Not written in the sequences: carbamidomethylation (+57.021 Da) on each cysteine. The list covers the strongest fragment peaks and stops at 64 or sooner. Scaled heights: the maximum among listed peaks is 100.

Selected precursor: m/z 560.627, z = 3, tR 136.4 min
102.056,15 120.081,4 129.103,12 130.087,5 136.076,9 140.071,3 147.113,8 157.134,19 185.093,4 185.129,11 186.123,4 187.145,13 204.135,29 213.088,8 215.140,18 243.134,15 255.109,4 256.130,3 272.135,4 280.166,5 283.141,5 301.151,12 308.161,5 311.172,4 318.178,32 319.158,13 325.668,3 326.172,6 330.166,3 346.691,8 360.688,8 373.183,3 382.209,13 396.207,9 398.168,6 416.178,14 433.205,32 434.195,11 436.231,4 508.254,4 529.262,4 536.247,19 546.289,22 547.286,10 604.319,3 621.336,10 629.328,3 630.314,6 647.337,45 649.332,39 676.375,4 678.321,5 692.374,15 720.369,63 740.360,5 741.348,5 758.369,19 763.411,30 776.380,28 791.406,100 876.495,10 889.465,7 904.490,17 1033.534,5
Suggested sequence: DRTYLAALETLDNGK [99%]
Molecular formula: C72H118N20O26
Theoretical neutral mass: 1678.8526 Da
Bonds covered: 13 of 14
Source protein: Aldehyde dehydrogenase, mitochondrial (ALDH2, P05091)
Neutral mass: 1678.859 Da
Order not fixed by the main ion series: D1-R2
Peaks accounted for:
- 147.113: y1
- 204.135: y2
- 318.178: y3
- 433.205: y4
- 546.289: y5
- 647.337: y6
- 776.380: y7
- 889.465: y8
- 272.135: b2
- 373.183: b3
- 536.247: b4
- 649.332: b5
- 720.369: b6
- 360.688: b6 2+
- 791.406: b7
- 396.207: b7 2+
- 904.490: b8
- 1033.534: b9
- 129.103: y1-H2O
- 130.087: y1-NH3
- 186.123: y2-H2O
- 301.151: y3-NH3
- 416.178: y4-NH3
- 529.262: y5-NH3
- 629.328: y6-H2O
- 630.314: y6-NH3
- 758.369: y7-H2O
- 436.231: y8-H2O 2+
- 255.109: b2-NH3
- 508.254: a4
- 621.336: a5
- 692.374: a6
- 763.411: a7
- 876.495: a8
- 157.134: int. LA-CO
- 185.129: int. LA
- 187.145: int. TL-CO
- 215.140: int. TL
- 243.134: int. LE
- 330.166: int. TLD
- 102.056: Imm-E
- 136.076: Imm-Y

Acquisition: The sample material stems from Homo sapiens. Sample conditions: method: Q Exactive, LC-MS/MS. For digestion, trypsin was used. Fragmented by HCD.